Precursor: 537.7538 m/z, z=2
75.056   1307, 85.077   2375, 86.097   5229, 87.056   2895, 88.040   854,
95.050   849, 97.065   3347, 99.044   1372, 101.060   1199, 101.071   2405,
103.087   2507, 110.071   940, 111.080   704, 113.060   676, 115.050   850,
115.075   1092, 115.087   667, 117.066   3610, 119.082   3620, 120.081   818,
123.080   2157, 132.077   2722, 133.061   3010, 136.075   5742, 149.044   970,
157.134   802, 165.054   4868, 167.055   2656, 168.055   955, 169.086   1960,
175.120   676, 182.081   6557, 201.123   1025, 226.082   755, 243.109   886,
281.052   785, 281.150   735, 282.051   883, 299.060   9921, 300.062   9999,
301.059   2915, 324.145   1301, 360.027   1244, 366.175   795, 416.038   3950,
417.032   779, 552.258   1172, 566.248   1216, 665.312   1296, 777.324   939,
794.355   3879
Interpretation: NQWHVEVY
P(correct): 99%
Not ruled out: none found
Mods: none
Monoisotopic mass: 1073.4930 Da
Explained intensity: 26%
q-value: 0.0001
Fragment ions: y1 = 182.081, y2 = 281.150, b2 = 243.109, b4 = 566.248, b5 = 665.312, b6 = 794.355, b2-NH3 = 226.082, b6-NH3 = 777.324, a1 = 87.056, internal HVE = 366.175, internal WHVE = 552.258, imm(Q) = 101.071, imm(H) = 110.071, imm(Y) = 136.075

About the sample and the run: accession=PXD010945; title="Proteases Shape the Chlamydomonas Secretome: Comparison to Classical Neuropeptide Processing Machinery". Taxon: Chlamydomonas reinhardtii. Experimental condition: material: soluble secretome of mating gametes; extract: SDS-PAGE gel slice, tryptic digest. enzyme=trypsin. Mass spectrometer used: Orbitrap Fusion.